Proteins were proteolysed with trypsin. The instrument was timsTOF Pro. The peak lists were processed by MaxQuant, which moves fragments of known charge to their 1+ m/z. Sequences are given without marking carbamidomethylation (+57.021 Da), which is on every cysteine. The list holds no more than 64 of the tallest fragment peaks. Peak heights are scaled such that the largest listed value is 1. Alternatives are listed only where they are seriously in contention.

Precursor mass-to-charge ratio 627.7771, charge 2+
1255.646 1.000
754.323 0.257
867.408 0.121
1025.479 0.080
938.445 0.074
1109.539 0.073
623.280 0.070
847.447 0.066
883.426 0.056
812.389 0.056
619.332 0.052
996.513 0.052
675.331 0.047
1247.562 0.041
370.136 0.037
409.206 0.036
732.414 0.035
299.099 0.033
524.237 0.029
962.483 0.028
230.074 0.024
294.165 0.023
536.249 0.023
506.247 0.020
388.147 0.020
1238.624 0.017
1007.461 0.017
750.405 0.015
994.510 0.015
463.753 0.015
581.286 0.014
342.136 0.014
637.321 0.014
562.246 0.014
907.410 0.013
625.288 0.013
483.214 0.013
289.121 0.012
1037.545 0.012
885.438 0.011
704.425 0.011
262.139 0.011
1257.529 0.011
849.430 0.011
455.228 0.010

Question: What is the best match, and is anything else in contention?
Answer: NDSAIMSMETR
Confidence: almost certain, 99%

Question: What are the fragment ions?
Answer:
| m/z | ion |
|---|---|
| 536.249 | y4 |
| 623.280 | y5 +S |
| 754.323 | y6 +M |
| 867.408 | y7 +I |
| 938.445 | y8 +A |
| 1025.479 | y9 +S |
| 230.074 | b2 +ND |
| 388.147 | b4 +SA |
| 1007.461 | y9-H2O |
| 562.246 | y10-NH3++ |
| 299.099 | b3-H2O |
| 370.136 | b4-H2O |

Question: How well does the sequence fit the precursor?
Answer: The error is +1.3 ppm relative to the theoretical m/z of 627.7763.